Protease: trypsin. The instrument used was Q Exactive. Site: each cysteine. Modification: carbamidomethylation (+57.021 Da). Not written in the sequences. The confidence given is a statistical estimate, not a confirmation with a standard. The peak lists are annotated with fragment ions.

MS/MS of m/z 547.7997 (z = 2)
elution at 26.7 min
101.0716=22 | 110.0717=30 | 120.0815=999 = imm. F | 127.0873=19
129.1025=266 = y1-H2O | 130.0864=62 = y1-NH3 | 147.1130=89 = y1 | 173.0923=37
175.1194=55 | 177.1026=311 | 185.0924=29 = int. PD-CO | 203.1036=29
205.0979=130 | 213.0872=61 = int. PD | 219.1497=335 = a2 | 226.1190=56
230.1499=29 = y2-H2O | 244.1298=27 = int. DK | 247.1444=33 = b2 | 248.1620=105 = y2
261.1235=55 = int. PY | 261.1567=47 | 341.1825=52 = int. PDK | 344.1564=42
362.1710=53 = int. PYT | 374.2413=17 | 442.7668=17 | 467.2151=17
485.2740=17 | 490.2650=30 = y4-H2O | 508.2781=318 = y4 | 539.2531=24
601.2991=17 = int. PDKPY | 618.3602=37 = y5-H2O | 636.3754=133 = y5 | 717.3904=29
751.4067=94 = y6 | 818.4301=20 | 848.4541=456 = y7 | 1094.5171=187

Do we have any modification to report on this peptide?
Nope.

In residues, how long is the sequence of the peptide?
A total of 9 residues.

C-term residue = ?
Residue: lysine (K).

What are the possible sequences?
VFPDKPYTK
Certainty: 0.99
Next best: none close

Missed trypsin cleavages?
None present.

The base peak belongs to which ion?
m/z 120.0815 is labelled imm. F, which refers to the immonium ion of phenylalanine.

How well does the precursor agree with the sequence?
The error is +3.7 ppm, given a calculated m/z of 547.7977.

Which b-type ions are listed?
b2.